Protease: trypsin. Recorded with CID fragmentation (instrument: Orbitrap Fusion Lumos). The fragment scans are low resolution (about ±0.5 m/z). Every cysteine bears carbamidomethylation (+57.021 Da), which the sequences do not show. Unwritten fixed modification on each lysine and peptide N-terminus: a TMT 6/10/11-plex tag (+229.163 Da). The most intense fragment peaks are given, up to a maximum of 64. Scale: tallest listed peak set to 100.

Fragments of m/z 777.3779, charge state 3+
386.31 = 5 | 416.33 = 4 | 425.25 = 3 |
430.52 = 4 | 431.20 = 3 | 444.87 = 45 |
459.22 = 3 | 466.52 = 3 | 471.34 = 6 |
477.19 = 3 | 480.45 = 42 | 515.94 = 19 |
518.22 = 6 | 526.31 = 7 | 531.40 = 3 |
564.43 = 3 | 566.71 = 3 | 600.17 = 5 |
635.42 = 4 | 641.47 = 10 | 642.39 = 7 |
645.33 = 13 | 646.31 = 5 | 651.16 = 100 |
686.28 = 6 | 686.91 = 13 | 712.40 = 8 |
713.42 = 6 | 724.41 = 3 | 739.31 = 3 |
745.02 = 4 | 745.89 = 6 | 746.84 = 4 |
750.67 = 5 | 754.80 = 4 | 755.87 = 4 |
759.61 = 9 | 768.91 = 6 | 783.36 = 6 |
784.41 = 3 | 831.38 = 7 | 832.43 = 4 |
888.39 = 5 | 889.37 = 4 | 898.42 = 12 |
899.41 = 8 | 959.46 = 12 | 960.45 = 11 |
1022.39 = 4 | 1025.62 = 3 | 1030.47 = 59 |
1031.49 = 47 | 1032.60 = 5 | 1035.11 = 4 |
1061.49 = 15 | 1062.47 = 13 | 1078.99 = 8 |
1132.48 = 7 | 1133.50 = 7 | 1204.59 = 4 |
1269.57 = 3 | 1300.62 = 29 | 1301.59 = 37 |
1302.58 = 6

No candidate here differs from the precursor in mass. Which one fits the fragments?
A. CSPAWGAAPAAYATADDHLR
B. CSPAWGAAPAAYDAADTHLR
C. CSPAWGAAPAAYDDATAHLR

Answer: B

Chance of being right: 99%
Explained peaks: 425.25 y3; 444.87 b6++; 459.22 b2-H2O; 477.19 b2; 480.45 b7++; 515.94 b8++; 526.31 y4; 566.71 y10++; 635.42 b11++; 641.47 y5; 645.33 b4; 646.31 b4 iso1; 651.16 y12++; 686.28 y13++; 712.40 y6; 783.36 y7; 784.41 y7 iso1; 831.38 b5; 832.43 b5 iso1; 888.39 b6; 889.37 b6 iso1; 898.42 y8; 899.41 y8 iso1; 959.46 b7; 1030.47 b8; 1031.49 b8 iso1; 1061.49 y9; 1132.48 y10; 1269.57 b11; 1300.62 y12